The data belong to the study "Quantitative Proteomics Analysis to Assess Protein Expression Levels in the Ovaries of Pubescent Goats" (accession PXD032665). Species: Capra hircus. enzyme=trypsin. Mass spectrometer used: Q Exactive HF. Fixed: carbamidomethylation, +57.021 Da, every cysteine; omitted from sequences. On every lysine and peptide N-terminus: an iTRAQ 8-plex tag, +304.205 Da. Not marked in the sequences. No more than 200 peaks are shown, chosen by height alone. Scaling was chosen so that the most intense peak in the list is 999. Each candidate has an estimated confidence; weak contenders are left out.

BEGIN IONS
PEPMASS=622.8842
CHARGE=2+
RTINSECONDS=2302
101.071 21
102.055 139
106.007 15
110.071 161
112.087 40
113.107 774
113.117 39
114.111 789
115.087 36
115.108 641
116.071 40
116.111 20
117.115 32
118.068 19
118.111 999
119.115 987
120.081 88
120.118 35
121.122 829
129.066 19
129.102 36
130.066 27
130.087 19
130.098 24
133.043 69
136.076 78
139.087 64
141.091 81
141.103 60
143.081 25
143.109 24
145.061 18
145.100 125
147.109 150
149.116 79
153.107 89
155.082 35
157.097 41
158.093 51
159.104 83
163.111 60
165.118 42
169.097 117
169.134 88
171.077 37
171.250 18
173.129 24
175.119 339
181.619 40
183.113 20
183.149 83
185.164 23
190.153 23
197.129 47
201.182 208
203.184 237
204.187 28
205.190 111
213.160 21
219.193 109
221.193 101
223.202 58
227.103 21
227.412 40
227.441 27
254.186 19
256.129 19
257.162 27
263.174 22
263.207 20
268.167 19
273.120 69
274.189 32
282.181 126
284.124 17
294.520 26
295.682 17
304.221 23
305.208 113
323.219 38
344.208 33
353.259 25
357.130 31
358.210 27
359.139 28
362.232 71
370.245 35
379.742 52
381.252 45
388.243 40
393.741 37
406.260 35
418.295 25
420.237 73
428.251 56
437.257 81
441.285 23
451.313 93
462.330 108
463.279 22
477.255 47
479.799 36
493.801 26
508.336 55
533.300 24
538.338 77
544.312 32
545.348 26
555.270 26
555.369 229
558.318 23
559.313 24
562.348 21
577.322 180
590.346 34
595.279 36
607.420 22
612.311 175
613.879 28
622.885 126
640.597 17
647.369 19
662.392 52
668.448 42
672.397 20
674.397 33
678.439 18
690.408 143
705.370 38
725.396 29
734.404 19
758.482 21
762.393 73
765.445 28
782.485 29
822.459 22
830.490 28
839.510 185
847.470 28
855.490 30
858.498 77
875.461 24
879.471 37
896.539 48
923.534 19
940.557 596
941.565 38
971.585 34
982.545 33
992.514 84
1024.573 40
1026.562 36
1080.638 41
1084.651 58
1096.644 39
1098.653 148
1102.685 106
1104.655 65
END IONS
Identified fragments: y1 +R at 175.119; y2 +V at 274.189; y5 +PAL at 555.369; y6 +I at 668.448; y7 +N at 782.485; y8 +G at 839.510; b1 +T at 406.260; b2 +G at 463.279; b3 +N at 577.322; b4 +I at 690.408; b6 +PA at 858.498; b7 +L at 971.585; y1-NH3 at 158.093; y2-NH3 at 257.162; y3-NH3 at 370.245; y4-NH3 at 441.285; y5-NH3 at 538.338; b3-H2O at 559.313; b4-H2O at 672.397; p-H2O²⁺ at 613.879; p²⁺ at 622.885; IPA internal at 282.181; PALV internal at 381.252; immonium R-NH3 at 112.087; reporter at 113.107; reporter at 113.117; reporter at 114.111; reporter at 115.108; reporter at 116.111; reporter at 117.115; reporter at 118.111; reporter at 119.115; reporter at 120.118; reporter at 121.122
Proposed sequence: TGNIPALVR
Est. probability: 0.99
Formula: C48[13C]7H97N16[15N]O15
Calculated mass: 1243.7555 Da
Intensity explained: 51%
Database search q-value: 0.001
From protein: Exportin-2 (CSE1L, A0A8C2SFR4)
Organism: Capra hircus